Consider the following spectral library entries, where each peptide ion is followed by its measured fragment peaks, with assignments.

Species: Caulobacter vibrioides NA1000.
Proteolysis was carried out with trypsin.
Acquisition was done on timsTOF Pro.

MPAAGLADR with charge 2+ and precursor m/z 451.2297
<218.150, 0.04>
<240.134, 0.05> internal PAA
<263.658, 0.04>
<273.121, 0.05> y2-NH3
<285.156, 0.03>
<306.188, 0.03>
<312.155, 0.04>
<313.198, 0.11>
<329.182, 0.06>
<340.185, 0.04>
<353.185, 0.03>
<356.230, 0.04>
<369.183, 0.13>
<369.229, 0.03>
<393.251, 0.03>
<399.233, 0.05>
<415.259, 0.11>
<427.277, 0.03>
<436.257, 0.03>
<453.297, 0.15>
<454.263, 0.07>
<457.282, 0.04>
<460.769, 0.05>
<474.269, 0.08> y4
<481.305, 0.07>
<490.303, 0.10>
<499.287, 0.10>
<504.300, 0.18>
<510.278, 0.05>
<513.306, 0.07>
<514.264, 0.06> y5-NH3
<525.279, 1.00>
<526.304, 0.07>
<529.298, 0.04>
<531.290, 0.30> y5
<544.317, 0.35>
<546.313, 0.17>
<568.331, 0.13>
<568.828, 0.18>
<570.329, 0.06>
<581.834, 0.14>
<590.834, 0.15>
<602.326, 0.69> y6
<610.365, 0.05>
<638.358, 0.11>
<643.385, 0.04>
<659.407, 0.06>
<667.383, 0.09>
<670.407, 0.05>
<673.362, 0.85> y7
<682.372, 0.09>
<695.378, 0.26>
<697.394, 0.07>
<700.410, 0.51>
<701.353, 0.04>
<716.425, 0.15>
<753.378, 0.04>
<770.416, 0.90> y8
<779.424, 0.04>
<780.469, 0.12>
<787.438, 0.94>
<806.497, 0.11>
<808.468, 0.12>
<861.453, 0.03>
ID confidence: firm

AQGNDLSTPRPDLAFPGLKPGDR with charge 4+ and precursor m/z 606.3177
<240.097, 0.03> b3-NH3
<268.168, 0.04> internal PGL
<270.070, 0.04>
<283.101, 0.04>
<283.109, 0.04>
<287.099, 0.12> internal GND
<369.194, 0.04>
<372.187, 0.03>
<396.261, 0.04> internal PGLK
<398.128, 0.06>
<402.220, 0.03>
<438.269, 0.05>
<444.219, 0.48> y4
<446.226, 0.04>
<452.144, 0.04>
<493.773, 0.06> y9(2+)
<508.212, 0.05>
<512.309, 0.04>
<516.269, 0.04>
<546.308, 0.07>
<552.290, 0.07>
<554.308, 0.05> y5-H2O
<563.212, 0.03>
<566.281, 0.05>
<572.312, 0.11> y5
<581.245, 0.03>
<584.308, 0.05>
<584.566, 0.03>
<593.553, 0.04>
<594.321, 0.04>
<597.332, 0.04>
<608.307, 0.03>
<629.351, 0.10>
<655.317, 0.04>
<685.029, 0.07>
<725.381, 0.05> y7-NH3
<737.052, 0.06>
<742.398, 0.25>
<742.424, 0.15> y7
<751.393, 0.04>
<757.402, 0.04>
<771.406, 0.04>
<813.483, 0.08>
<838.447, 0.04>
<839.471, 1.00> y8
<871.457, 0.04>
<913.989, 0.04>
<927.514, 0.07>
<954.560, 0.05>
<985.510, 0.05>
<987.537, 0.03>
<1213.645, 0.11>
<1384.682, 0.05>
<1537.841, 0.05>
<1635.899, 0.15> y15
<1736.946, 0.10> y16
<1823.976, 0.30> y17
<1937.071, 0.10> y18
<1949.057, 0.09>
<2052.070, 0.10> y19
<2206.138, 0.07> y21-NH3
<2223.157, 0.35> y21
<2333.205, 0.09> y22-H2O
<2388.229, 0.10>
ID confidence: firm